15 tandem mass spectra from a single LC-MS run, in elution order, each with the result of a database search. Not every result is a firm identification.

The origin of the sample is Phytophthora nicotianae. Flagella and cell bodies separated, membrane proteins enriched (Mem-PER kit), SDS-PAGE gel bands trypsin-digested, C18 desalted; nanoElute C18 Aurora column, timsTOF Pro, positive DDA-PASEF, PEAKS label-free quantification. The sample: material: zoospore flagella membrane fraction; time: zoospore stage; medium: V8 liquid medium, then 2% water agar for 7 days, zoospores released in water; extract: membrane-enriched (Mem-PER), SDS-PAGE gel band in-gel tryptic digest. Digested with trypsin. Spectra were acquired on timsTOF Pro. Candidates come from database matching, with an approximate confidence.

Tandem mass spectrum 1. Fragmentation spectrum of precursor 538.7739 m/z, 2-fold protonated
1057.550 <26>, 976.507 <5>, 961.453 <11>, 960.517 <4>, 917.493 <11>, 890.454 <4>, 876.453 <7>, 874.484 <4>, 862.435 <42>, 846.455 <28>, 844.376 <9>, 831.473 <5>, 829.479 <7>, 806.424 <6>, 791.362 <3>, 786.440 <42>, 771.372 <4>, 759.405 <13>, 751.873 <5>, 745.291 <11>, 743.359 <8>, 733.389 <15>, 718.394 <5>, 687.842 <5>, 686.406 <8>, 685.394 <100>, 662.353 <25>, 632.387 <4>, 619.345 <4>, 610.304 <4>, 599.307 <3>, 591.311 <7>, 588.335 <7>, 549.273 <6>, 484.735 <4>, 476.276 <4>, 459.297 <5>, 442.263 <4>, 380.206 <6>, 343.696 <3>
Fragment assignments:
ion	m/z
y4	459.297
y5	588.335
y6	685.394
y7	786.440
y8	917.493
y4-17	442.263
Call: TGMTPEQLAK at M+1, fairly confident

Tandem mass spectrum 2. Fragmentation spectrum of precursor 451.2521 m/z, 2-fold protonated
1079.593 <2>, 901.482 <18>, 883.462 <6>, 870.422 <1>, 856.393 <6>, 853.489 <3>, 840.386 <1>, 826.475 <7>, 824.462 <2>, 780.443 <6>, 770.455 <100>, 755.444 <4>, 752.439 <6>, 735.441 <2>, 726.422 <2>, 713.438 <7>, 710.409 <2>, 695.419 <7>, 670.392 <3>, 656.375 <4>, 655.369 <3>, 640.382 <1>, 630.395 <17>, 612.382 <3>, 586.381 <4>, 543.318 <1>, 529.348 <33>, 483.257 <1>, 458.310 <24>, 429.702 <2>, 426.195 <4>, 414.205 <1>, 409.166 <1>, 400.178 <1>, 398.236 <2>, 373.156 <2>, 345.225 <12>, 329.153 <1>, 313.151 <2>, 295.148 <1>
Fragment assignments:
ion	m/z
y3	345.225
y4	458.310
y5	529.348
y6	630.395
y7	713.438
y8	770.455
b4	373.156
y6-18	612.382
y7-18	695.419
y8-18	752.439
internal GT[Dehydrated]TA	313.151
Call: MGT[Dehydrated]TAIGIR, fairly confident

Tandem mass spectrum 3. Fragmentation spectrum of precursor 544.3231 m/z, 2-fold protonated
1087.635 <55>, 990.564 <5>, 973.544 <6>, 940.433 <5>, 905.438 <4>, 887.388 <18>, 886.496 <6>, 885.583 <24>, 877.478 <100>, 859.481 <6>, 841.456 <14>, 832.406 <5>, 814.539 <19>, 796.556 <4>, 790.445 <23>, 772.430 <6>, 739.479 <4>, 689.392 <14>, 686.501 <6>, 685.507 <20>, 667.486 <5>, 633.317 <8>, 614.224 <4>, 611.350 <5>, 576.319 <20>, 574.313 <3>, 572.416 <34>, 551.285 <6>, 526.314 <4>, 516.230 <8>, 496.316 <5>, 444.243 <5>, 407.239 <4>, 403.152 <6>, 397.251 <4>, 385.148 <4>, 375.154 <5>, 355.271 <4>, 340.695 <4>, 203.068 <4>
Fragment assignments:
ion	m/z
y5	572.416
y6	685.507
y7	814.539
y8	885.583
b2	203.068
b4	403.152
b5	516.230
a4	375.154
internal LLK	355.271
Call: SN[Deamidated]AEIALLKK, leaning

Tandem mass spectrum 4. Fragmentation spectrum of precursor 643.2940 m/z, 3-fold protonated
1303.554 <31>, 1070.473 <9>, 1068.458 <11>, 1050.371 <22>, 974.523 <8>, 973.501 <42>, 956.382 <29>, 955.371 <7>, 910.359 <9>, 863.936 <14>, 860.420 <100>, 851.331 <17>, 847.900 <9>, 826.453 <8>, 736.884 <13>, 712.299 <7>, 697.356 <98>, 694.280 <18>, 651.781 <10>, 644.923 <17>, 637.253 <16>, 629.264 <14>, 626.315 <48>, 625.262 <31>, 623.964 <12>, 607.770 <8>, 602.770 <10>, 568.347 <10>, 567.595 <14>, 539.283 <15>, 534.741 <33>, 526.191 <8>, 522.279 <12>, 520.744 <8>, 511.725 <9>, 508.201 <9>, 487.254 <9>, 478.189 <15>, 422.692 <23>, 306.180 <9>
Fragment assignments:
ion	m/z
y5	539.283
y6	626.315
y7	697.356
y8	860.420
y9	973.501
y9^2+	487.254
b5	526.191
b6	625.262
b7	712.299
b9	955.371
b9^2+	478.189
b10	1068.458
b10^2+	534.741
b12^2+	651.781
b7-18	694.280
Call: DDHSAVSNQ[Deamidated]LYASYATGK, tentative or DDHSAVSN[Deamidated]QLYASYATGK, tentative

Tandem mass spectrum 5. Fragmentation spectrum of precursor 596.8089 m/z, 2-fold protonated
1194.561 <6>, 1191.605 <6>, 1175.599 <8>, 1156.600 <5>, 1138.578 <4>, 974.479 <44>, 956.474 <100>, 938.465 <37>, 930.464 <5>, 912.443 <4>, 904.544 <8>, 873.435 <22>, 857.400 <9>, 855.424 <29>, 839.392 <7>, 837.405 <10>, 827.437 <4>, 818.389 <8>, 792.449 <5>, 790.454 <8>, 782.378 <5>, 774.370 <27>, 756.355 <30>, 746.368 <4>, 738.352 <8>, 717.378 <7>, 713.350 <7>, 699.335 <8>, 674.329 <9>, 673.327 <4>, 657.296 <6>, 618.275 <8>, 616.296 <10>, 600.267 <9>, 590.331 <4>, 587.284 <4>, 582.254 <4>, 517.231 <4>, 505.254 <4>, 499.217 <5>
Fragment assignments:
ion	m/z
b7	616.296
b8	673.327
b9	774.370
b10	873.435
b11	974.479
y7-18	674.329
y9-18	818.389
b9-18	756.355
b10-18	855.424
b11-18	956.474
a9	746.368
Call: VGTVGSDGTVTLS, fairly confident

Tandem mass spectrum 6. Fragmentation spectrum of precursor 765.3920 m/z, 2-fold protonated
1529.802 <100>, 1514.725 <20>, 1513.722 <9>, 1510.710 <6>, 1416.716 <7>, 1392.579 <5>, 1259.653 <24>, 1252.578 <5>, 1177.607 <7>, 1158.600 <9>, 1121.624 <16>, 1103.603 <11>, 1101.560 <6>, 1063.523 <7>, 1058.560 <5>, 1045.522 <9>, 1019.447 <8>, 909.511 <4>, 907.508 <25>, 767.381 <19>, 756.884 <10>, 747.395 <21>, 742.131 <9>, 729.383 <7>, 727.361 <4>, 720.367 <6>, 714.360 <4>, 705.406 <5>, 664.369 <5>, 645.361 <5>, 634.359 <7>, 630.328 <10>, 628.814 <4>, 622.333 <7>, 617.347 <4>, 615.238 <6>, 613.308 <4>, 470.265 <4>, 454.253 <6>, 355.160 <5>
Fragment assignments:
ion	m/z
y5	622.333
y10	1045.522
y11	1158.600
y12	1259.653
y12^2+	630.328
b4-17	355.160
precursor-17^2+	756.884
Call: NGVTLN[Ammonia-loss]GPATANYVR, doubtful

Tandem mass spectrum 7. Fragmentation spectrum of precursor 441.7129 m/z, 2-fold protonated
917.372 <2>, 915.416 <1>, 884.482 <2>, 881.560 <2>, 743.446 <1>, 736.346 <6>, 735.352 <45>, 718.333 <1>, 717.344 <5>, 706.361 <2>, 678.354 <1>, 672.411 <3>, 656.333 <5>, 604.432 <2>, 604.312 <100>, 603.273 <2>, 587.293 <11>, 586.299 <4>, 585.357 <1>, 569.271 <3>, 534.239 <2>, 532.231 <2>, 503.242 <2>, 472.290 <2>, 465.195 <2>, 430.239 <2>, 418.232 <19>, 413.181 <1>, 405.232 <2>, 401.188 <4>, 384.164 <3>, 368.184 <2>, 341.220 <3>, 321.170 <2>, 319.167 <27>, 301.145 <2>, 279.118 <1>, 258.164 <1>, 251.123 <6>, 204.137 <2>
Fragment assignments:
ion	m/z
y2	204.137
y3	319.167
y4	418.232
y5	604.312
y6	735.352
y6^2+	368.184
b2	279.118
b3	465.195
y5-17	587.293
y6-17	718.333
a2	251.123
Call: FMWVN[Deamidated]GK, confident

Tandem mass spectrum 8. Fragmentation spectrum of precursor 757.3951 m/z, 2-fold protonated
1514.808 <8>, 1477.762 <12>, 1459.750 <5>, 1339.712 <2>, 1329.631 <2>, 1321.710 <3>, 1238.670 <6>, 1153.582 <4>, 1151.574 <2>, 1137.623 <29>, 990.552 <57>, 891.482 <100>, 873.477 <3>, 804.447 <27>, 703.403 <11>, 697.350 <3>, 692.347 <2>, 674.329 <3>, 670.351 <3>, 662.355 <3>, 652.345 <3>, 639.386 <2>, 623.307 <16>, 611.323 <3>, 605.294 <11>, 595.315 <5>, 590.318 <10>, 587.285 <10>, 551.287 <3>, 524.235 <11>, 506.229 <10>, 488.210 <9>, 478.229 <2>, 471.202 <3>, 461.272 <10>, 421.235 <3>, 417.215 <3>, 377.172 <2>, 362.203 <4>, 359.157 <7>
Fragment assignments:
ion	m/z
y4	362.203
y5	461.272
y6	590.318
y7	703.403
y8	804.447
y9	891.482
y10	990.552
y11	1137.623
y12	1238.670
y13	1339.712
y13^2+	670.351
b4	377.172
b5	524.235
b6	623.307
y9-18	873.477
y12-17^2+	611.323
y13-18	1321.710
b4-18	359.157
b5-18	506.229
b6-18	605.294
a6	595.315
Call: SSTTFVSTIEVGSAK, confident

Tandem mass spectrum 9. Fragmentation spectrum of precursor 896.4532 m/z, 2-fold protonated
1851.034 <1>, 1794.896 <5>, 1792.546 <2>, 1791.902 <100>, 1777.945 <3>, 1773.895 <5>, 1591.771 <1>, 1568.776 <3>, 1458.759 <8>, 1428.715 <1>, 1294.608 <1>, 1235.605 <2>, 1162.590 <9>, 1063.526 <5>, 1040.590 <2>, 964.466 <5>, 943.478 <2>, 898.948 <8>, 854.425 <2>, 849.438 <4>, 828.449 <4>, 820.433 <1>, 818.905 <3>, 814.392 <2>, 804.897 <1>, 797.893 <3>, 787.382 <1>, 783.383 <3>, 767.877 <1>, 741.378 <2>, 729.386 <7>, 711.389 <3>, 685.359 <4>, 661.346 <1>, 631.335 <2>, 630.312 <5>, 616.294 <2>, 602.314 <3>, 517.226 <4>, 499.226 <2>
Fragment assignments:
ion	m/z
y6	661.346
y8	849.438
y9	964.466
y10	1063.526
y11	1162.590
y15^2+	767.877
y16	1591.771
b6	517.226
b7	630.312
b8	729.386
b9	828.449
b10	943.478
y16-18^2+	787.382
a7	602.314
precursor	1791.902
Call: LSGSGDIVVDTSDLSAQK, fairly confident

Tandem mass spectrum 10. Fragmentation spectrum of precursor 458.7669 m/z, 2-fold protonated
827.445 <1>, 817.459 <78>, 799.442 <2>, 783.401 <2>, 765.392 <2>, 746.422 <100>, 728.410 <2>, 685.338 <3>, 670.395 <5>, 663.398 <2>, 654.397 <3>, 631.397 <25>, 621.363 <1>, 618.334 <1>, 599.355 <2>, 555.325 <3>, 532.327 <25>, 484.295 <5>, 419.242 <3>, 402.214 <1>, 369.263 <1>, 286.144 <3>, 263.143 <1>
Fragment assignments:
ion	m/z
y2	263.143
y3	419.242
y4	532.327
y5	631.397
y6	746.422
y7	817.459
b3	286.144
b6	654.397
y3-17	402.214
y6-18	728.410
y7-18	799.442
internal VIR	369.263
Call: VADVIRPF, confident

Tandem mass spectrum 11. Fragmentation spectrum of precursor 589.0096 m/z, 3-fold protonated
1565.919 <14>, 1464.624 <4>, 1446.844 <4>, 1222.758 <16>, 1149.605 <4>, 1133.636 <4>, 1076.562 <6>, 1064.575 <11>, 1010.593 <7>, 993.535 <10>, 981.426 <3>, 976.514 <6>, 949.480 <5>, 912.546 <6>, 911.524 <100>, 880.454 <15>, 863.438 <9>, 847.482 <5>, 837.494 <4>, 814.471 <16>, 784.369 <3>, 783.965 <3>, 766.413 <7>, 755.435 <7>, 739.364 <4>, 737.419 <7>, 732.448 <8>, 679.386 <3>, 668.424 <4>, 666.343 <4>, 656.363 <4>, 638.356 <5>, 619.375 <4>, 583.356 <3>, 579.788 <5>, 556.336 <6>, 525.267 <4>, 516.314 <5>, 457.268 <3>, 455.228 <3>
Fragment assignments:
ion	m/z
y7	814.471
y8	911.524
y9	1010.593
y11	1222.758
y12^2+	668.424
y13^2+	732.448
b6	656.363
b7	755.435
b5-18	525.267
b6-18	638.356
b7-18	737.419
Call: AQ[Deamidated]TQLLVVPPVKDEVK, leaning or AQTQ[Deamidated]LLVVPPVKDEVK, doubtful

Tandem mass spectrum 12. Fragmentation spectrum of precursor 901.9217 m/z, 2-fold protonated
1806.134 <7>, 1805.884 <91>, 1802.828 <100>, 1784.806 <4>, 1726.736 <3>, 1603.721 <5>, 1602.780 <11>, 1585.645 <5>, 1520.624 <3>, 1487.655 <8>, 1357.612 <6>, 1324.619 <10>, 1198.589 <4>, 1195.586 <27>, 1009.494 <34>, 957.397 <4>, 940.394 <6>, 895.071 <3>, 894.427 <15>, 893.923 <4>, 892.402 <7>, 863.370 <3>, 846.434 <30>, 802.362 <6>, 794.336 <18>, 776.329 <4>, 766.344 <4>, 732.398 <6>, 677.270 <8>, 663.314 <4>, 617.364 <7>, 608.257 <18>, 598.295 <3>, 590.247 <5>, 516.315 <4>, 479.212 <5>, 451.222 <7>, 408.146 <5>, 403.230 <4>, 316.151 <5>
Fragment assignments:
ion	m/z
y3	403.230
y4	516.315
y5	617.364
y6	732.398
y7	846.434
y8	1009.494
y9	1195.586
y9^2+	598.295
y10	1324.619
b3	316.151
b4	479.212
b5	608.257
b6	794.336
b7	957.397
b5-18	590.247
b6-18	776.329
a4	451.222
a6	766.344
precursor	1802.828
Call: TVDYEWYNDTLQQK, confident

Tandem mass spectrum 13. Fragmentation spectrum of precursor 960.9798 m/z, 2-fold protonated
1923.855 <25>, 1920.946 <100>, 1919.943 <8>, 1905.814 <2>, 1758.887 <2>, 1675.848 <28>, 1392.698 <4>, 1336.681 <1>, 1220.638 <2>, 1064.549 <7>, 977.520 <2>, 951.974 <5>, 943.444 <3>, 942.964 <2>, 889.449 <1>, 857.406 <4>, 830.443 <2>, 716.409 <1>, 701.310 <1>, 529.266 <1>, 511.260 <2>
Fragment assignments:
ion	m/z
y6	716.409
y7	830.443
y8	977.520
y9	1064.549
y11	1220.638
y13	1392.698
y16	1675.848
b6	529.266
b8	701.310
b10	857.406
y17-18	1758.887
b6-18	511.260
precursor-18^2+	951.974
precursor	1920.946
Call: GSTPSVGDGVSFNTNNVLR, fairly confident

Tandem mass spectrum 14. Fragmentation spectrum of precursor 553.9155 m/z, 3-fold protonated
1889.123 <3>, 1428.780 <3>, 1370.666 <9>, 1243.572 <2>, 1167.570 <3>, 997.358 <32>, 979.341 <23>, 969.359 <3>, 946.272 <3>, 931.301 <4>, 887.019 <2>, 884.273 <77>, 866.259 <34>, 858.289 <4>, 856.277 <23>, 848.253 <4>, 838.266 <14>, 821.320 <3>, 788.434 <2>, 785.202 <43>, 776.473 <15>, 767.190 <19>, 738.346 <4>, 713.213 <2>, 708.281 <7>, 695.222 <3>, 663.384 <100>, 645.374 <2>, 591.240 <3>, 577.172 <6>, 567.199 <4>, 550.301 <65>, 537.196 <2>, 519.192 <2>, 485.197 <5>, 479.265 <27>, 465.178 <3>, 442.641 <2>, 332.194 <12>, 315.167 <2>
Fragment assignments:
ion	m/z
y3	332.194
y4	479.265
y5	550.301
y6	663.384
y7	776.473
y13	1370.666
b7	785.202
b8	884.273
b9	997.358
y3-17	315.167
b7-18	767.190
b8-18	866.259
b9-18	979.341
a8	856.277
a9	969.359
Call: EC[Carbamidomethyl]PSGDDVLLAFGQK with an aluminium ion in place of three protons (+23.958 Da); the site is not settled, fairly confident

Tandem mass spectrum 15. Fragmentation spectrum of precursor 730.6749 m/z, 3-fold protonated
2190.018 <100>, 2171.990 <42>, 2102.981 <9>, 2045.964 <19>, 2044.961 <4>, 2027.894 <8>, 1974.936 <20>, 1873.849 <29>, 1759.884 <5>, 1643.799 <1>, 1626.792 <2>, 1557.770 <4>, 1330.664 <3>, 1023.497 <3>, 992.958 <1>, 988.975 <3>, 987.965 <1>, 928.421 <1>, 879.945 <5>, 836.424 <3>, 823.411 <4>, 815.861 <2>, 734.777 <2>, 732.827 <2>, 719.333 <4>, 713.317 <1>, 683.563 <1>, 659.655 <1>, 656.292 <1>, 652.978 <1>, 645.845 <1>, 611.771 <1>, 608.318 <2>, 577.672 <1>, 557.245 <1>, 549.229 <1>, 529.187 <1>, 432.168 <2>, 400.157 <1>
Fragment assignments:
ion	m/z
y6	836.424
y9^2+	608.318
y10	1330.664
y12	1557.770
y15	1873.849
y16	1974.936
y16^2+	987.965
y17	2045.964
y17^2+	1023.497
y18	2102.981
b5	432.168
y13-18	1626.792
y15-18^2+	928.421
b6-17	529.187
b14-18^2+	732.827
precursor	2190.018
Call: SGATDNSNLDHEIQFWIDK, confident